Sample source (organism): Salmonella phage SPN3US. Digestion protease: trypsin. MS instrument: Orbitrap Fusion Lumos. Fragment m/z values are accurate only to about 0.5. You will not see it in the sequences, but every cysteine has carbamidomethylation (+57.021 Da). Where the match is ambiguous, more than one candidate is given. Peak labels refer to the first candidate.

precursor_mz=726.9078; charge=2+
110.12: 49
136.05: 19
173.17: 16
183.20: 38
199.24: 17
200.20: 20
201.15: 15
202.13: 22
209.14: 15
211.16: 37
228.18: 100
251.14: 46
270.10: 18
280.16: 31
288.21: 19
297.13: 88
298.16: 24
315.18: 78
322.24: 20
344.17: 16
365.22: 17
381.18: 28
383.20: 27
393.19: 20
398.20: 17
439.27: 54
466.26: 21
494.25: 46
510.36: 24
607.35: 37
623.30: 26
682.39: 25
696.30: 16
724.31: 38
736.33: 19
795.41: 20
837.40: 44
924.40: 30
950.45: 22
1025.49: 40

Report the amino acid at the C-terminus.
Glycine, written G.

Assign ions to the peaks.
439.27: y4, 510.36: y5 +A, 682.39: y7 +TA, 795.41: y8 +L, 398.20: y8^2, 924.40: y9 +E, 1025.49: y10 +T, 228.18: b2 +LN, 315.18: b3 +S, 211.16: b2-17, 297.13: b3-18, 200.20: a2, 110.12: imm(H)

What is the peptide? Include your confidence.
{"LNSLTELTAAHLLG": 0.99}

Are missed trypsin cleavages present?
None were missed.